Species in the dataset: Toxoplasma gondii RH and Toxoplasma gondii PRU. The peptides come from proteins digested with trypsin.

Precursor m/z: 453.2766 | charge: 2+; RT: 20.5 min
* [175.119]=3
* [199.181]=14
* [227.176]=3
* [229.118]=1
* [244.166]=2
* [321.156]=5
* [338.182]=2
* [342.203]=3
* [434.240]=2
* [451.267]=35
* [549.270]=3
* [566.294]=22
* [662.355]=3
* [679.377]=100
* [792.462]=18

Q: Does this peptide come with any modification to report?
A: The answer is no.

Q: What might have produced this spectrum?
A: LILDLYR
Confidence: very high, 99%

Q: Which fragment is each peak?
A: 175.119 is y1, 199.181 is a2, 227.176 is b2, 229.118 is internal LD, 321.156 is y2-NH3, 338.182 is y2, 342.203 is internal ILD, 434.240 is y3-NH3, 451.267 is y3, 549.270 is y4-NH3, 566.294 is y4, 662.355 is y5-NH3, 679.377 is y5, 792.462 is y6

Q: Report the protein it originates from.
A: Uncharacterized protein (BN1205_062110, V4YRJ7, Toxoplasma gondii), residues 401 to 407; it is shared, with other genes numbering 3.

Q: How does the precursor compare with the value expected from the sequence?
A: The theoretical m/z is 453.2764, which gives an error of +0.5 ppm.

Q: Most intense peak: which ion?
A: That's y5 at m/z 679.377, in other words the last 5 residues (LDLYR), charge 1+.

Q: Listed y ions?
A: y1, y2, y3, y4, y5 and y6.